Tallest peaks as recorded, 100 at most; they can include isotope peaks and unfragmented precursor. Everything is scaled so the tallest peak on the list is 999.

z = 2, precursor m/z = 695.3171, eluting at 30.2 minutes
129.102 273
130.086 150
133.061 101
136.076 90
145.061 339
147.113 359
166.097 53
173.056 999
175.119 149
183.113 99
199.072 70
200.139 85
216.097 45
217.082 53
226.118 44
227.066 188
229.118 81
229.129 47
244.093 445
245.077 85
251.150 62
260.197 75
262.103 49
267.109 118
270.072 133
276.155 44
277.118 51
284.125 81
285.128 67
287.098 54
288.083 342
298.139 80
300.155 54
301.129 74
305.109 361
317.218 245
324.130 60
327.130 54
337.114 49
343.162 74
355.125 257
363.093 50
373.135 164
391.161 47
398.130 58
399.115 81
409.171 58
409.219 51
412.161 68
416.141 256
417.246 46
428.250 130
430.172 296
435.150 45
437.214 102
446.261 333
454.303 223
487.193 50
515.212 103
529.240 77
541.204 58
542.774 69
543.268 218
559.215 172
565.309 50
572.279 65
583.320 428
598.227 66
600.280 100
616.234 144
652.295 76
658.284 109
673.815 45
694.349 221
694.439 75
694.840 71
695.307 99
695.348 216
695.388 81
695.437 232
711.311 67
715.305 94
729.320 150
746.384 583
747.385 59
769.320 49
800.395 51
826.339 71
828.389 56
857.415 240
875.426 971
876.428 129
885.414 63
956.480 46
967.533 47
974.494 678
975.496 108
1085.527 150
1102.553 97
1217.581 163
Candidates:
* [Carbamyl]-EDQVEYHEGLK - 0.99
Modified residues: carbamylation on the N-terminus; Calculated mass: 1388.6208 Da; Intensity explained: 65%; Species: Homo sapiens; Stretches of unproven order: none
Peak annotations: y_1+ (147.113), y_2+ (260.197), y_3+ (317.218), y_4+ (446.261), y_5+ (583.320), y_6+ (746.384), y_7+ (875.426), y_8+ (974.494), y_9+ (1102.553), y_10+ (1217.581), b_1+ (173.056), b_2+ (288.083), b_3+ (416.141), b_4+ (515.212), y_1-H2O+ (129.102), y_1-NH3+ (130.086), y_4-H2O+ (428.250), y_5-H2O+ (565.309), y_7-H2O+ (857.415), y_8-H2O+ (956.480), y_9-NH3+ (1085.527), y_9-H2O++ (542.774), y_9-NH3++ (543.268), b_2-H2O+ (270.072), b_3-H2O+ (398.130), b_3-NH3+ (399.115), a_1+ (145.061), int DQ-CO (216.097), int VE (229.118), int DQ (244.093), int HE (267.109), int EGL (300.155), int YH (301.129), int HEG (324.130), int DQV (343.162), int EYH-H2O (412.161), int EYH (430.172), int HEGL (437.214), int YHEG (487.193), int VEYH (529.240), int EYHE (559.215), imm. Y (136.076), y_6+ 13C (747.385), y_7+ 13C (876.428), y_8+ 13C (975.496)

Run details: The sample originates from Homo sapiens. Recorded for this sample: clinical group: histologically normal; time: adult; material: CD4+ T cells; extract: basic reversed-phase peptide fractionation; method: basic reversed-phase fractionation, LTQ Orbitrap Elite; fraction: 04. Proteins were cut into peptides with trypsin. The fragmentation method was HCD.